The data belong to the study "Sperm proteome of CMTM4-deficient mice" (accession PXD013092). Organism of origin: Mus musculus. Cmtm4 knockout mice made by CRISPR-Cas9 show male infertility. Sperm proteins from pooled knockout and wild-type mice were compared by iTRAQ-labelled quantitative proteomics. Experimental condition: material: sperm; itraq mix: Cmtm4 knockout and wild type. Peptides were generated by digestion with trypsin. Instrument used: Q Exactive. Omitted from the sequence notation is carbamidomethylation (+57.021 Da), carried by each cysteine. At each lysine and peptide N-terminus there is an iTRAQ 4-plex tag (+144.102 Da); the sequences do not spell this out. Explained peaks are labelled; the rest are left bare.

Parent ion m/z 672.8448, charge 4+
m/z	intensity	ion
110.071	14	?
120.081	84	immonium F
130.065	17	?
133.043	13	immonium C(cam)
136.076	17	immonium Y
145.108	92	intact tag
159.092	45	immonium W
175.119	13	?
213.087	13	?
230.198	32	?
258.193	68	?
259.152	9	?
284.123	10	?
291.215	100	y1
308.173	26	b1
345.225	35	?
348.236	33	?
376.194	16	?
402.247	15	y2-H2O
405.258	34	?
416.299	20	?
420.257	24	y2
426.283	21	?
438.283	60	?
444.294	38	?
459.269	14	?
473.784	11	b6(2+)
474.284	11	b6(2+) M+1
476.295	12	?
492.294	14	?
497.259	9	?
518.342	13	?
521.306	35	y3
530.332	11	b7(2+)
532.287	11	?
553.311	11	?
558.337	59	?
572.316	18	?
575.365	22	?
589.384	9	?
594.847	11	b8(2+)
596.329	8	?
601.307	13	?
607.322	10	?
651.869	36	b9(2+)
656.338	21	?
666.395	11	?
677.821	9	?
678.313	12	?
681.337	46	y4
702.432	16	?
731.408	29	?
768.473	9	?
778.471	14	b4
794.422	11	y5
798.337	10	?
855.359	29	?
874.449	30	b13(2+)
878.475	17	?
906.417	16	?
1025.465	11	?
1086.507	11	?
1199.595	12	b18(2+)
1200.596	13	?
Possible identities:
1. YPTKPAIENWGSDFLCTEK (confidence 99%)
Elemental formula: C114[13C]9H186N27[15N]3O35S
Monoisotopic mass: 2687.3631 Da
Error: -4.8 ppm
Intensity explained: 42%
Bond coverage: 12 of 18
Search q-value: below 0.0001
Protein's organism: Mus musculus
Precursor neutral mass: 2687.350 Da
Residues whose order the peaks leave open: P2-K4, P5-A6, W10-D13